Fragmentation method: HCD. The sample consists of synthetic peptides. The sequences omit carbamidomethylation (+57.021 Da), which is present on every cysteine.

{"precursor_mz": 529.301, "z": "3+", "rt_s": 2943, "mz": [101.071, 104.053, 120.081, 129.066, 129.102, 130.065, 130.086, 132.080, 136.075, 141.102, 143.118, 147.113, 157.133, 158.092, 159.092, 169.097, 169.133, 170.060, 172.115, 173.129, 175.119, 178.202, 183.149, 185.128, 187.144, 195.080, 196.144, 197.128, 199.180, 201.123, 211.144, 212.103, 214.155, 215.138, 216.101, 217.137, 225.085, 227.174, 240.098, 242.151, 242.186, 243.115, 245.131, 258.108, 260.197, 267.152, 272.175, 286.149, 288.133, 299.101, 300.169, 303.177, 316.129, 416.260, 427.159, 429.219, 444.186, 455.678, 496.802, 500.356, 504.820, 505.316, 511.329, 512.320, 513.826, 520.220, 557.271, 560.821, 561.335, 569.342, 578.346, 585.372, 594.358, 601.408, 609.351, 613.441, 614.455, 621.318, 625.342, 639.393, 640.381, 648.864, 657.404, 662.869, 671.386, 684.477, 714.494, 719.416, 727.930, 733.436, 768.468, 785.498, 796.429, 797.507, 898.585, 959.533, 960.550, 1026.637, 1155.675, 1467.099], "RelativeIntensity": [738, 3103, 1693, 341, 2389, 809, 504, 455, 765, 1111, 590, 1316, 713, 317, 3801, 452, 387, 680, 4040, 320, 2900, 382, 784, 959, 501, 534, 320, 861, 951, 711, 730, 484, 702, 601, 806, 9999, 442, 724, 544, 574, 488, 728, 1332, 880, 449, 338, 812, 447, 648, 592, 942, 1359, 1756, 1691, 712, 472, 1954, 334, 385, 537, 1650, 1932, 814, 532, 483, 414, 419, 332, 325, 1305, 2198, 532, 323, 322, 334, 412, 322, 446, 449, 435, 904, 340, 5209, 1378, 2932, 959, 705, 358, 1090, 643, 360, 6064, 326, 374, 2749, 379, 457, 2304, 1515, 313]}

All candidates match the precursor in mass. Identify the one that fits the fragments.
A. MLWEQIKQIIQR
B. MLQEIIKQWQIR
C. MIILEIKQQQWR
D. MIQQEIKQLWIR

Candidate A. Ion types: b and y; matched: 13 for A, 5 for B, 4 for C and 4 for D.

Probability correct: 99%
What each peak is:
101.071	Q immonium
104.053	M immonium
158.092	y1-NH3
159.092	W immonium
175.119	y1
199.180	int(II-CO)
214.155	int(QI-CO)
217.137	a2
227.174	int(II)
240.098	int(EQ-H2O)
242.151	int(QI)
242.186	int(IK)
245.131	b2
258.108	int(EQ)
272.175	int(LW-CO)
286.149	y2-NH3
288.133	int(WE-CO)
300.169	int(LW)
303.177	y2
316.129	int(WE)
416.260	y3
444.186	int(WEQ)
505.316	y8-NH3++
512.320	y4-NH3
513.826	y8++
557.271	int(LWEQ)
569.342	y9-H2O++
578.346	y9++
640.381	y5-NH3
657.404	y5
662.869	y10-NH3++
671.386	y10++
719.416	y11-NH3++
727.930	y11++
768.468	y6-NH3
785.498	y6
898.585	y7
1026.637	y8
1155.675	y9